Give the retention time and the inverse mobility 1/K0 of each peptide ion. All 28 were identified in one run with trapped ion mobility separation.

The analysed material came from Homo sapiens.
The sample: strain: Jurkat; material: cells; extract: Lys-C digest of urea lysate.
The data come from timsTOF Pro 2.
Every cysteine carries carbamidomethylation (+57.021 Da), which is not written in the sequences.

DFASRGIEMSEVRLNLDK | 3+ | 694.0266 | 34.3 min | 0.987
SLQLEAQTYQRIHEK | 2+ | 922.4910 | 24.8 min | 1.154
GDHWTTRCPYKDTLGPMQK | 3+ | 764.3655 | 23.5 min | 0.924
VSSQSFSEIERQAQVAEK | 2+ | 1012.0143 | 28.9 min | 1.206
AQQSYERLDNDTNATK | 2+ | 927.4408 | 18.2 min | 1.097
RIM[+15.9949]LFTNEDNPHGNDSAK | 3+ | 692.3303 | 23.0 min | 0.914
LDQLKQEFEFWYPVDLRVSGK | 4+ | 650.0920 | 42.9 min | 0.884
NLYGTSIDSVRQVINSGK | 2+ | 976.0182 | 35.0 min | 1.253
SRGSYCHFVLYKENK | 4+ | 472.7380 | 21.4 min | 0.797
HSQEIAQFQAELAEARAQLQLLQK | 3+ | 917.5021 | 43.6 min | 1.127
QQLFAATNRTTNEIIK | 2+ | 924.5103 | 28.5 min | 1.196
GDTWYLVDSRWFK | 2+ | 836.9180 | 41.3 min | 1.103
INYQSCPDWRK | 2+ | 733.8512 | 22.3 min | 0.997
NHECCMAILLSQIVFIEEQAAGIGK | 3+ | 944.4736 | 55.9 min | 1.140
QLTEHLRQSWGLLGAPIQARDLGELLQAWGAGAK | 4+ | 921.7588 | 48.4 min | 1.138
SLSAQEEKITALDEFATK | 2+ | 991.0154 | 33.9 min | 1.169
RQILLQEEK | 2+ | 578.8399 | 20.2 min | 0.922
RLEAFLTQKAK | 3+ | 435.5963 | 22.4 min | 0.762
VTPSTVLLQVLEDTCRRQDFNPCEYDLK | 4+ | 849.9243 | 46.7 min | 0.992
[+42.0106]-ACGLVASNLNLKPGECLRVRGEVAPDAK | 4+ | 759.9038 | 34.1 min | 0.993
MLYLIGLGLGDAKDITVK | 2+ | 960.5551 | 44.6 min | 1.251
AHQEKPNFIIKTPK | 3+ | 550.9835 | 20.8 min | 0.858
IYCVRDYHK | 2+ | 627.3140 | 17.2 min | 0.957
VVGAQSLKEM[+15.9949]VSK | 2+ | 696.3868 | 20.9 min | 1.023
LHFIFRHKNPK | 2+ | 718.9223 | 17.3 min | 1.008
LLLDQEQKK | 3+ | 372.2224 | 20.2 min | 0.715
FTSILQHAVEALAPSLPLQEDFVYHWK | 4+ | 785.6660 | 51.3 min | 1.022
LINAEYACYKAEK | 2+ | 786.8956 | 23.5 min | 1.075